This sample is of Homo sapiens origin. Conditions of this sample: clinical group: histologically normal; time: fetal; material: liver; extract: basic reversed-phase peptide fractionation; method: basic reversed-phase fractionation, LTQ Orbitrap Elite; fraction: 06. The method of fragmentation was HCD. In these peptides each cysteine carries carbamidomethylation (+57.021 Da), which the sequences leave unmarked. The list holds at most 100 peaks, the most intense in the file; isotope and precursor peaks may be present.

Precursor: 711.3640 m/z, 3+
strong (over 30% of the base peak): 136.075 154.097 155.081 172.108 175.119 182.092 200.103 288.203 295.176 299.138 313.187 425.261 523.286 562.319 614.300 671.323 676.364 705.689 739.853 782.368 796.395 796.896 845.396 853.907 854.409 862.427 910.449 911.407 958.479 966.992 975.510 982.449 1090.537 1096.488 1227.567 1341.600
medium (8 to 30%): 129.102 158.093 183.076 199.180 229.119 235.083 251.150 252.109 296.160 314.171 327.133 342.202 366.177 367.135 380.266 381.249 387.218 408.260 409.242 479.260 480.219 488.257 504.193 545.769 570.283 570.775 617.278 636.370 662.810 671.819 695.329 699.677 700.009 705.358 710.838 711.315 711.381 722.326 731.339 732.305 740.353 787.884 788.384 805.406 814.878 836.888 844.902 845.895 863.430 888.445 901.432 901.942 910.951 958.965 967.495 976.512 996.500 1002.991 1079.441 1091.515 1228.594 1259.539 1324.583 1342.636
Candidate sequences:
* QALIDLHNHDLGENHHLR, secure, 99%
Mods: none | Elemental formula: C91H142N32O28 | Share of listed intensity explained: 66% | Observed mass: 2131.070 Da
Explained peaks: 862.427 -> y7+, 975.510 -> y8+, 853.907 -> y14++, 175.119 -> y1+, 1090.537 -> y9+, 172.108 -> a2+, 854.409 -> y14++ 13C, 425.261 -> y3+, 200.103 -> b2+, 845.396 -> y7-NH3+, 182.092 -> b2-H2O+, 313.187 -> b3+, 705.689 -> prec-NH3+++, 739.853 -> y12++, 796.896 -> y13++ 13C, 671.323 -> y11++, 796.395 -> y13++, 966.992 -> y16++, 676.364 -> y5+, 910.449 -> y15++, 958.479 -> y8-NH3+, 523.286 -> b5-H2O+, 562.319 -> y4+, 288.203 -> y2+, 295.176 -> b3-H2O+, 614.300 -> y10++, 967.495 -> y16++ 13C, 252.109 -> int. HN, 570.775 -> b10-NH3++, 976.512 -> y8+ 13C, 910.951 -> y15++ 13C, 740.353 -> y12++ 13C, 296.160 -> b3-NH3+, 342.202 -> int. LID, 705.358 -> prec-H2O+++, 662.810 -> y11-NH3++, 863.430 -> y7+ 13C, 366.177 -> int. DLH, 570.283 -> b10-H2O++, 731.339 -> y12-NH3++, 787.884 -> y13-NH3++, 367.135 -> int. NHD, 480.219 -> int. DLHN, 805.406 -> y6+, 636.370 -> b6-H2O+, 183.076 -> b2-NH3+, 251.150 -> int. LH, 409.242 -> b4-NH3+, 844.902 -> y14-H2O++, 788.384 -> y13-NH3++ 13C, 479.260 -> int. IDLH, 488.257 -> y8++, 229.119 -> int. ID, 504.193 -> int. HNHD, 387.218 -> b7-H2O++, 408.260 -> b4-H2O+, 545.769 -> y9++, 158.093 -> y1-NH3+